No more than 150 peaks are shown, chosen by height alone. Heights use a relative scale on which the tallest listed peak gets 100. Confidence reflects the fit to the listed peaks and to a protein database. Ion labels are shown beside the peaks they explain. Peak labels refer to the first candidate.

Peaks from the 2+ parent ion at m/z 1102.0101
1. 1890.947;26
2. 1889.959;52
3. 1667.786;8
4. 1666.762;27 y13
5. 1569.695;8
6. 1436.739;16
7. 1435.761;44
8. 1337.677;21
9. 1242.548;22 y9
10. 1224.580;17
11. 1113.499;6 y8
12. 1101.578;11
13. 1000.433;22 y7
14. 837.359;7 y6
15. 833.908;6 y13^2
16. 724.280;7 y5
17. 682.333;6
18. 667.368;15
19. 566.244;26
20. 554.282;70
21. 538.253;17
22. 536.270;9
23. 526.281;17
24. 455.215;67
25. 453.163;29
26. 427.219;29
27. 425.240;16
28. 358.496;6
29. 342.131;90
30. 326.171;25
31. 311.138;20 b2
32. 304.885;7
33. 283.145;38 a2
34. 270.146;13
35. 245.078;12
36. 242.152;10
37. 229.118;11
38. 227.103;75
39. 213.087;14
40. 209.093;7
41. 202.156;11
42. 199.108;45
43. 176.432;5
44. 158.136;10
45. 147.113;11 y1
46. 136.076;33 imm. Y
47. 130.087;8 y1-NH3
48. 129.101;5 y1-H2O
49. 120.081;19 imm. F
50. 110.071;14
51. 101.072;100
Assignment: YFPEPDLVELYIDDEW(+31.99)K
Confidence in the match: 0.70
Observed mass: 2202.006 Da

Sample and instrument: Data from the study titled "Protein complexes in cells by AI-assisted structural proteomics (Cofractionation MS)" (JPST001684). Organism of origin: Bacillus subtilis subsp. subtilis str. 168. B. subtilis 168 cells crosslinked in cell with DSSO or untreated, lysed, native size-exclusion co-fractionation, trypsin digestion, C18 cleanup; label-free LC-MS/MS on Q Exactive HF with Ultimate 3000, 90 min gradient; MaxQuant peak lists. The sample: strain: 168. The enzyme used for digestion was trypsin.